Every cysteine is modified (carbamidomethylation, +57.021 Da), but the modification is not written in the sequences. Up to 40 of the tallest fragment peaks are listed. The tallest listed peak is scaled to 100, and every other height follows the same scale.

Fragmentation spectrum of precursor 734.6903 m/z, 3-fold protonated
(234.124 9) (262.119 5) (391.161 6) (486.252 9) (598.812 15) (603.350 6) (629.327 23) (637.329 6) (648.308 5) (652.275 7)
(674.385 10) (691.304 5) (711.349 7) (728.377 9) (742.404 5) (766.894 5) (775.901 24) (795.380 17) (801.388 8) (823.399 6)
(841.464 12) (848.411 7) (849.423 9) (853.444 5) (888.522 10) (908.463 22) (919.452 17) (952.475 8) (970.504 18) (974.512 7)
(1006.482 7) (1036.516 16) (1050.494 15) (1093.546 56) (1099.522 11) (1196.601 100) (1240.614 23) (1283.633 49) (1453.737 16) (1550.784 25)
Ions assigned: 486.252: y_4, 728.377: y_6, 841.464: y_7, 970.504: y_8, 1196.601: y_10, 598.812: y_10 2+, 1283.633: y_11, 1453.737: y_13, 1550.784: y_14, 775.901: y_14 2+, 849.423: y_15 2+, 262.119: b_2, 391.161: b_3, 652.275: b_5, 711.349: y_6-NH3, 766.894: y_14-H2O 2+, 234.124: a_2
Rank 1: NFENFPGLSPEELELHAMK (secure)
PTMs: none
Formula: C99H148N24O31S
Calculated monoisotopic mass: 2201.0463 Da
Precursor error: +1.3 ppm
Bonds covered: 11 of 18
Source protein: Proteasome subunit alpha type 1, putative (BN1205_028775, A0A125YIQ4)
Protein positions: 175-193
Observed mass: 2201.049 Da

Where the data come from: Organisms in this study: Homo sapiens and Toxoplasma gondii RH. Conditions of this sample: strain: RH AP2XII-1 mAID / AP2XI-2 mAID; material: infected human foreskin fibroblast cells; genotype: AP2XII-1 and AP2XI-2 conditional double knockdown (auxin-inducible degron); treatment: indole-3-acetic acid (AP2 depletion); time: 48 h; medium: DMEM with 10% fetal bovine serum. The proteins were cleaved with trypsin. Acquisition instrument: Q Exactive HF.